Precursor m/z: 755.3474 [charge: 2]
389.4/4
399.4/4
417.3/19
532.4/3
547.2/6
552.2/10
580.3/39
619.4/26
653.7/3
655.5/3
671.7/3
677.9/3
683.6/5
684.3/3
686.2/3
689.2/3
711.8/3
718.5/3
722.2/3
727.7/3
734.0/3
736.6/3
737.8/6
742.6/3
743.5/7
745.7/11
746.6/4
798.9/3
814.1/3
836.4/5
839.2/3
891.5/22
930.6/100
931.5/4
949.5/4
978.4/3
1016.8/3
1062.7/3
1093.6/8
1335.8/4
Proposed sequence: (pyro)-QASFYPDVSEEVR (very high, 99%)
Modified residues: cyclisation to pyroglutamate on the N-terminus; Molecular formula: C67H96N16O24; Theoretical neutral mass: 1508.6783 Da; Error: +1.3 ppm; From protein: Talin-2 (Tln2, Q71LX4); Location: 2133-2145
Annotation:
389.4,a4
399.4,b4-H2O
417.3,b4
532.4,y4
552.2,a5
580.3,b5
619.4,y5
718.5,y6
891.5,b8
930.6,y8
931.5,y8 isotope
978.4,b9
1093.6,y9
1335.8,b12

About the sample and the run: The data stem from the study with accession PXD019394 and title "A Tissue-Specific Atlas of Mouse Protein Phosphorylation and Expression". Sample from Mus musculus. Experimental condition: run type: fraction series; material: brain; extract: whole proteome, in-gel tryptic digest; fraction: 2. Enzyme used for proteolysis: trypsin. Instrument: LTQ Orbitrap, CID. Fragment tolerance: 0.5 m/z.